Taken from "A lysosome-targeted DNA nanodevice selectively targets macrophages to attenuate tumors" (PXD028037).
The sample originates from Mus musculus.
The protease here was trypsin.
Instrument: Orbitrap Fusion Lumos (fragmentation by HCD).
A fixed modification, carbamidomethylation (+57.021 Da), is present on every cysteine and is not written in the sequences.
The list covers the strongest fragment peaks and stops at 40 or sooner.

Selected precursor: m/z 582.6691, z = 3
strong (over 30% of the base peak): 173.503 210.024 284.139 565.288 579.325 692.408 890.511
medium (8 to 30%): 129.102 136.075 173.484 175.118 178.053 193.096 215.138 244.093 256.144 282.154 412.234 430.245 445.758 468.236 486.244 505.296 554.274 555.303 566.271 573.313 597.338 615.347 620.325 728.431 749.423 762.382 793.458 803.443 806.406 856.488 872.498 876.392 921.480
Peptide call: KVTQGTLQPTLYQIR [99%]
Error: +1.1 ppm
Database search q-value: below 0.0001
Protein match: Protein flightless-1 homolog (Flii, Q9JJ28)
Residues: 1048-1062
Taxon: Mus musculus
Neutral mass: 1744.985 Da
Stretches of unproven order: K1-T6, Y12-I14
Fragment annotation: 136.075 is imm Y | 175.118 is y1 | 215.138 is int TL | 445.758 is y7^2 | 579.325 is y4 | 597.338 is b6-H2O | 615.347 is b6 | 692.408 is y5 | 728.431 is b7 | 793.458 is y6 | 856.488 is b8 | 872.498 is y7-H2O | 890.511 is y7